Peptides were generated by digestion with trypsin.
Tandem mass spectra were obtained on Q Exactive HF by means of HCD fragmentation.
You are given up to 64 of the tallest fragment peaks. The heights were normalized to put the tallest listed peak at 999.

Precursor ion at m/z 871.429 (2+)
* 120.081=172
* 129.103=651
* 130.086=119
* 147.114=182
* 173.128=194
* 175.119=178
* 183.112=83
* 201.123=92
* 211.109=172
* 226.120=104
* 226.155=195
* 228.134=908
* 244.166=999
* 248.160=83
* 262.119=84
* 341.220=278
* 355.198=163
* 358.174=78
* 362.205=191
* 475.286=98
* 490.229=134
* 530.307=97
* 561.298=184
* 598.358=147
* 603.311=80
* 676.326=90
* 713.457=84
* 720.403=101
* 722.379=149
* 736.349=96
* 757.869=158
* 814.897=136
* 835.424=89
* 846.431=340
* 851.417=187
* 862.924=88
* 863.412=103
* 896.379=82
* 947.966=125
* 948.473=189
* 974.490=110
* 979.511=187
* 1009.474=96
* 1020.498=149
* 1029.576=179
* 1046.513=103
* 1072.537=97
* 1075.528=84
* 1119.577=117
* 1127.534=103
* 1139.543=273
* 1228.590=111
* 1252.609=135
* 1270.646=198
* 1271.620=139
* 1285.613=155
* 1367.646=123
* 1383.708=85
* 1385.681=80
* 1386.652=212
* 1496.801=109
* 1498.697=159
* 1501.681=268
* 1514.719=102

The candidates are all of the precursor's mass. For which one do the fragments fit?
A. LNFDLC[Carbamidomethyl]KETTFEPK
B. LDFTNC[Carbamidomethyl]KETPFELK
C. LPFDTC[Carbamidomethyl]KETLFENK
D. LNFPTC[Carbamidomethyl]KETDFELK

Option A: LNFDLC[Carbamidomethyl]KETTFEPK.

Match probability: 0.99
Peaks accounted for:
m/z 120.081: Imm-F
m/z 129.103: y1-H2O
m/z 130.086: y1-NH3
m/z 147.114: y1
m/z 211.109: b2-NH3
m/z 226.155: y2-H2O
m/z 228.134: b2
m/z 244.166: y2
m/z 262.119: int. NF
m/z 355.198: y3-H2O
m/z 358.174: b3-NH3
m/z 490.229: b4
m/z 603.311: b5
m/z 676.326: b11-H2O++
m/z 722.379: y6
m/z 757.869: y12++
m/z 814.897: y13++
m/z 851.417: y7
m/z 862.924: p-NH3++
m/z 979.511: y8
m/z 1020.498: b8
m/z 1139.543: y9
m/z 1252.609: y10
m/z 1367.646: y11
m/z 1498.697: b12
m/z 1514.719: y12
Another precursor seems to contribute: NKDTGTYEDFVEGLR, 2+, precursor 872.41. Ions: y1 175.119, y6 720.403, y9 1127.534, y10 1228.590, y11 1285.613, y12 1386.652, y13 1501.681